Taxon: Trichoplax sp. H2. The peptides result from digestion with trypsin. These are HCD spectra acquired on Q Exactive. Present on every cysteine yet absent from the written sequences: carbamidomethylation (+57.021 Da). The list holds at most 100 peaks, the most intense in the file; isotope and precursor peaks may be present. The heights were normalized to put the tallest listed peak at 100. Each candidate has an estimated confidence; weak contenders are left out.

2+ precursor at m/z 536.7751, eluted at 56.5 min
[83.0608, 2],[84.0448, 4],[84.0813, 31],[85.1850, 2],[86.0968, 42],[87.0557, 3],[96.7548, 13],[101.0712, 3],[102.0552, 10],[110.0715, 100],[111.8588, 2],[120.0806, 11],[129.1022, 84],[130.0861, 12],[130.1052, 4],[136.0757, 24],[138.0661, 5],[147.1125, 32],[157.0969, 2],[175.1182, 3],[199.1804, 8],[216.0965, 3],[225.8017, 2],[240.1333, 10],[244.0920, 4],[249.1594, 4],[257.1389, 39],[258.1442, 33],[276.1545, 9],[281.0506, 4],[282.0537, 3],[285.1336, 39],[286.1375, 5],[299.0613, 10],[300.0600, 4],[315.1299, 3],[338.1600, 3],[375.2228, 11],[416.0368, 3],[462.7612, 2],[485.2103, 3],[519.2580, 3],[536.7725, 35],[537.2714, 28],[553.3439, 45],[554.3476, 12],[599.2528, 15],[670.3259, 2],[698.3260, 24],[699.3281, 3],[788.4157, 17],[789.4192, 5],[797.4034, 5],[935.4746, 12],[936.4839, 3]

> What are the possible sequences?
HFAENVVEK, high, 99%

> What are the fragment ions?
y1 at 147.1125 | y2 at 276.1545 | y3 at 375.2228 | y7 at 788.4157 | y8 at 935.4746 | b2 at 285.1336 | b4 at 485.2103 | b5 at 599.2528 | b6 at 698.3260 | b7 at 797.4034 | y1-H2O at 129.1022 | y1-NH3 at 130.0861 | y2-H2O at 258.1442 | b3-H2O at 338.1600 | a2 at 257.1389 | a6 at 670.3259 | precursor++ at 536.7725 | internal-EN-CO at 216.0965 | internal-EN at 244.0920 | internal-AEN at 315.1299 | immonium E-H2O at 84.0448 | immonium K-NH3 at 84.0813 | immonium N at 87.0557 | immonium E at 102.0552 | immonium H at 110.0715 | immonium F at 120.0806 | y1-H2O M+1 at 130.1052 | b2 M+1 at 286.1375 | precursor++ M+1 at 537.2714 | b6 M+1 at 699.3281 | y7 M+1 at 789.4192 | y8 M+1 at 936.4839

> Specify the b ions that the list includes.
b2, b4, b5, b6 and b7.

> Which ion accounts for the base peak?
Ion immonium H is the peak at m/z 110.0715: the immonium ion of histidine.

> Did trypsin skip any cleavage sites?
No missed sites.

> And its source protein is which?
Prokaryotic glutathione synthetase ATP-binding domain-containing protein (TRIADDRAFT_53892, B3RMB9, Trichoplax adhaerens), residues 239 to 247; the same sequence is also encoded elsewhere (other genes: 1).